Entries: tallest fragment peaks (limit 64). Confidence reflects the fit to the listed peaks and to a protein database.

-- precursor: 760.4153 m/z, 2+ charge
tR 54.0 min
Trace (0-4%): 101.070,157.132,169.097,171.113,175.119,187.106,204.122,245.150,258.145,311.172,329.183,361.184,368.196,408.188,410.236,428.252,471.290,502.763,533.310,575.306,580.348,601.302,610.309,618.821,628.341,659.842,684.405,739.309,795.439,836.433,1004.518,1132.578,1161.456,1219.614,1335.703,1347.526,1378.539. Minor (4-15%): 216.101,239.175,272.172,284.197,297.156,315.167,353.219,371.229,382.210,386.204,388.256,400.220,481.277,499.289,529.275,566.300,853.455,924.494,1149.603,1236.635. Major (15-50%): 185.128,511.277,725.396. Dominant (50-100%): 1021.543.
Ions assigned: {"175.119": "y1 +R", "272.172": "y2 +P", "529.275": "y5 +GAE", "628.341": "y6 +V", "725.396": "y7 +P", "853.455": "y8 +Q", "924.494": "y9 +A", "1021.543": "y10 +P", "511.277": "y10(2+)", "1149.603": "y11 +Q", "575.306": "y11(2+)", "1236.635": "y12 +S", "618.821": "y12(2+)", "1335.703": "y13 +V", "185.128": "b2 +IA", "284.197": "b3 +V", "371.229": "b4 +S", "499.289": "b5 +Q", "795.439": "b8 +PAQ", "836.433": "y8-NH3", "1004.518": "y10-NH3", "502.763": "y10-NH3(2+)", "1132.578": "y11-NH3", "566.300": "y11-H2O(2+)", "1219.614": "y12-NH3", "610.309": "y12-NH3(2+)", "659.842": "y13-NH3(2+)", "353.219": "b4-H2O", "481.277": "b5-H2O", "157.132": "a2", "471.290": "a5", "169.097": "internal PA", "171.113": "internal AV", "187.106": "internal VS", "258.145": "internal AVS", "297.156": "internal QPA", "315.167": "internal VSQ", "382.210": "internal QPVG", "386.204": "internal AVSQ", "101.070": "Imm-Q"}
Best hit: IAVSQPAQPVGAEPR (confidence 99%)
PTMs: none
Molecular formula: C66H110N20O21
Monoisotopic mass: 1518.8154 Da
Mass error: +0.4 ppm
Cleavages seen: 11 of 14
Protein match: ALMS_motif domain-containing protein (HPBE_LOCUS16283, A0A3P8EE50)
Protein positions: 264-278
Taxon: Heligmosomoides polygyrus
Precursor neutral mass: 1518.816 Da

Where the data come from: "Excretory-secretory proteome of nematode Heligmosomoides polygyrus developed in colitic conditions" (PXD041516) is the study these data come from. The sample was prepared from Heligmosomoides polygyrus bakeri. Digestion enzyme: trypsin. Mass spectrometer used: LTQ Orbitrap Elite.